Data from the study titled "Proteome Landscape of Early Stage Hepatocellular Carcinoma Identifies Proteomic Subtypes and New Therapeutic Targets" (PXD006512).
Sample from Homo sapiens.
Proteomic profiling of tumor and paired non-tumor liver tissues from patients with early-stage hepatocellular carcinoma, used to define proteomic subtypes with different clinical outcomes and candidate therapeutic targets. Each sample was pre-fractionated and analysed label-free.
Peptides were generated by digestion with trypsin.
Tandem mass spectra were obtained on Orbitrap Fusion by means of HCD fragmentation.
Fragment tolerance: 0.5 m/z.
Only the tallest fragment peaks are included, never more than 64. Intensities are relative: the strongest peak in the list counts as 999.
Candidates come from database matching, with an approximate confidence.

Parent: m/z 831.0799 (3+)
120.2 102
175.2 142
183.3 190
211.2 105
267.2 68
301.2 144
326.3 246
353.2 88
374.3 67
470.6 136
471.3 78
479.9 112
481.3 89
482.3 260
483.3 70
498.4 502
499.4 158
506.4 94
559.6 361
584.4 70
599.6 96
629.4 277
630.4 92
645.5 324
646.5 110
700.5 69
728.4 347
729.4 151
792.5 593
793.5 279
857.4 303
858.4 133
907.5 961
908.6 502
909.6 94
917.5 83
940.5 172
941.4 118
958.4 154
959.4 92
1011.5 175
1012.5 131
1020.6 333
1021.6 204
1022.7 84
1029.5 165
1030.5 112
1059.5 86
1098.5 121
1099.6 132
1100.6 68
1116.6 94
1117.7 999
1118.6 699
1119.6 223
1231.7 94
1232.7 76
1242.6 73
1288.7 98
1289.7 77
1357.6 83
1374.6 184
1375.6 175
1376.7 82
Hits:
- NTHEFVETASSGNPLDFFPILR	0.99
Elemental formula: C113H167N29O35; Error: -0.0 ppm; Matched intensity: 82%; Cleavages seen: 17 of 21
Labelled peaks: 120.2 imm F; 175.2 y1; 353.2 b3; 479.9 b8++; 481.3 y4-NH3; 482.3 b4; 483.3 b4 iso1; 498.4 y4; 499.4 y4 iso1; 559.6 y9++; 629.4 b5; 630.4 b5 iso1; 645.5 y5; 646.5 y5 iso1; 700.5 a6; 728.4 b6; 729.4 b6 iso1; 792.5 y6; 793.5 y6 iso1; 857.4 b7; 858.4 b7 iso1; 907.5 y7; 908.6 y7 iso1; 940.5 b8-H2O; 958.4 b8; 959.4 b8 iso1; 1011.5 b9-H2O; 1020.6 y8; 1021.6 y8 iso1; 1029.5 b9; 1030.5 b9 iso1; 1098.5 b10-H2O; 1099.6 b10-NH3; 1116.6 b10; 1117.7 y9; 1118.6 y9 iso1; 1231.7 y10; 1232.7 y10 iso1; 1242.6 b12-H2O; 1288.7 y11; 1289.7 y11 iso1; 1357.6 b13-NH3; 1374.6 b13; 1375.6 b13 iso1